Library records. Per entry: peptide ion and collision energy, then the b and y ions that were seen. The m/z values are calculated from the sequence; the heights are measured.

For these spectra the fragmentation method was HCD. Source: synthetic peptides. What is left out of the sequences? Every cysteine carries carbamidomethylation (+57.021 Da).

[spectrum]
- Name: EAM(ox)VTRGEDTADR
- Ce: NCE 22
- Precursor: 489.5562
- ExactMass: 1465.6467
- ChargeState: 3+
mass/charge  Relative     annotation
763.322      50           y7
669.309      30           y12^2
633.791      250          y11^2
577.258      140          y5
560.273      800          y10^2
510.739      1000         y9^2
460.215      230          y8^2
361.183      60           y3
348.122      20           b3
289.132      10           y5^2
231.619      20           y4^2
201.087      30           b2
175.119      20           y1

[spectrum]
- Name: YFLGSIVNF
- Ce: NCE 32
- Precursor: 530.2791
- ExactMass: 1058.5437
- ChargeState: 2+
mass/charge  Relative     annotation
681.361      140          b6
568.277      220          b5
424.223      120          b3
311.139      500          b2
280.129      600          y2
166.086      1000         y1

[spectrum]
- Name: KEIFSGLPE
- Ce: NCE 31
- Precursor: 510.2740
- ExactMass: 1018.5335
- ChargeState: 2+
mass/charge  Relative     annotation
662.351      1000         b6
649.319      91           y6
605.329      131          b5
518.297      91           b4
502.251      81           y5
415.219      131          y4
371.229      192          b3
358.197      141          y3
258.145      131          b2
245.113      81           y2

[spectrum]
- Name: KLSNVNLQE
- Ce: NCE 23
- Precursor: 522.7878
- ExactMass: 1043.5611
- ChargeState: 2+
mass/charge  Relative     annotation
897.515      800          b8
803.389      60           y7
769.457      1000         b7
656.373      830          b6
542.330      480          b5
503.246      130          y4
449.261      150          b8^2
443.261      70           b4
389.203      100          y3
385.232      490          b7^2
329.218      60           b3
328.690      250          b6^2
276.119      380          y2
242.186      90           b2
148.060      620          y1

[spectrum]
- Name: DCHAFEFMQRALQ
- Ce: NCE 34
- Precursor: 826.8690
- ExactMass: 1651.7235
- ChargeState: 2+
mass/charge  Relative     annotation
1377.673     50           y11
1240.614     590          y10
1169.577     830          y9
1038.381     30           b8
1022.509     450          y8
907.340      70           b7
893.466      440          y7
769.356      60           y12^2
760.272      120          b6
753.834      50           b12^2
746.398      210          y6
697.292      160          b11^2
689.340      260          y11^2
661.774      160          b10^2
631.229      160          b5
615.357      130          y5
484.161      550          b4
413.124      1000         b3
276.065      70           b2
260.160      80           y2
147.076      370          y1

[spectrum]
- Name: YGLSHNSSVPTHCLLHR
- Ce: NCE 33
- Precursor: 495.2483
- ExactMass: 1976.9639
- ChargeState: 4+
mass/charge  Relative     annotation
1033.536     480          y8
945.442      30           b9
936.483      170          y7
846.374      50           b8
835.436      340          y6
822.905      70           y14^2
779.389      90           y13^2
710.859      270          y12^2
698.377      840          y5
653.838      130          y11^2
605.641      500          y16^3
586.634      50           y15^3
566.806      80           y9^2
548.939      260          y14^3
538.346      360          y4
519.928      380          y13^3
517.272      1000         y8^2
473.225      20           b9^2
468.745      180          y7^2
425.262      220          y3
418.221      630          y6^2
349.692      60           y5^2
345.184      70           y8^3
312.178      180          y2
221.092      140          b2
175.119      380          y1

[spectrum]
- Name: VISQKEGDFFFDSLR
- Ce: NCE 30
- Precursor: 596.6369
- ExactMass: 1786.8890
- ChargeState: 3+
mass/charge  Relative     annotation
1360.653     100          y11
1232.558     250          y10
1103.516     280          y9
1046.494     60           y8
1004.505     140          b9
931.467      140          y7
857.436      90           b8
844.918      200          y14^2
788.376      1000         y13^2
784.399      260          y6
744.859      20           y12^2
680.830      350          y11^2
637.330      630          y5
490.262      340          y4
375.235      250          y3
319.169      30           y5^2
213.160      340          b2
175.119      110          y1

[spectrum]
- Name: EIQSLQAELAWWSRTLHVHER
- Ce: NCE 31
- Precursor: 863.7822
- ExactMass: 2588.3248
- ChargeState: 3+
mass/charge  Relative     annotation
1174.106     358          y19^2
1143.593     42           b19^2
1110.077     874          y18^2
1083.568     21           b10
1066.561     421          y17^2
1010.019     1000         y16^2
945.990      769          y15^2
910.471      326          y14^2
891.480      32           y7
845.950      274          y13^2
790.432      84           y6
789.408      221          y12^2
770.404      21           b7
753.889      147          y11^2
699.367      21           b6
677.348      53           y5
660.850      105          y10^2
571.309      21           b5
567.810      74           y9^2
540.289      42           y4
458.225      63           b4
441.220      95           y3
371.193      105          b3
304.162      21           y2
243.134      116          b2
175.119      211          y1

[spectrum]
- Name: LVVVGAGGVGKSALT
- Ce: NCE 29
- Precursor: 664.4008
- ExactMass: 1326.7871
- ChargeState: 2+
mass/charge  Relative     annotation
1214.710     20           y14
1208.736     30           b14
1115.642     160          y13
1095.652     310          b13
1024.615     50           b12
1016.573     350          y12
917.505      700          y11
860.484      130          y10
809.488      10           b10
789.446      320          y9
752.466      60           b9
732.425      110          y8
675.404      60           y7
653.398      70           b8
596.377      30           b7
576.335      200          y6
558.325      50           y13^2
539.355      70           b6
519.314      40           y5
512.811      70           b12^2
508.790      40           y12^2
469.295      30           b11^2
468.318      40           b5
411.297      110          b4
312.228      800          b3
233.150      160          y2
213.160      1000         b2
120.066      80           y1

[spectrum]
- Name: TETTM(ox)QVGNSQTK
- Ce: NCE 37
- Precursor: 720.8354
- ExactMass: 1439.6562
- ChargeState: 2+
mass/charge  Relative     annotation
1210.573     60           y11
1109.526     70           y10
1008.478     120          y9
861.442      220          y8
733.384      500          y7
708.287      10           b6
634.315      1000         y6
580.228      30           b5
577.294      110          y5
504.743      50           y9^2
463.251      260          y4
433.193      40           b4
376.219      90           y3
332.145      120          b3
248.160      250          y2
231.098      630          b2
147.113      90           y1

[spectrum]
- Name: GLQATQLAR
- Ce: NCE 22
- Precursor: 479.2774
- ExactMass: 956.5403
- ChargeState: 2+
mass/charge  Relative     annotation
787.442      450          y7
783.436      20           b8
712.399      30           b7
659.383      1000         y6
599.315      30           b6
588.346      500          y5
487.299      200          y4
471.256      70           b5
450.767      30           y8^2
394.225      760          y7^2
370.208      170          b4
359.240      160          y3
299.171      440          b3
294.677      30           y5^2
246.156      170          y2
175.119      100          y1
171.113      340          b2

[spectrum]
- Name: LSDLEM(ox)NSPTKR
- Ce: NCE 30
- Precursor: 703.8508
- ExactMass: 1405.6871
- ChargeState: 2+
mass/charge  Relative     annotation
1293.610     70           y11
1206.578     210          y10
1091.551     150          y9
978.467      790          y8
906.387      130          b8
849.425      760          y7
702.389      700          y6
647.309      1000         y11^2
603.793      860          y10^2
588.346      530          y5
558.277      210          b5
546.279      830          y9^2
501.314      640          y4
489.737      350          y8^2
429.234      120          b4
425.216      130          y7^2
404.262      50           y3
316.150      990          b3
303.214      50           y2
201.123      320          b2
175.119      510          y1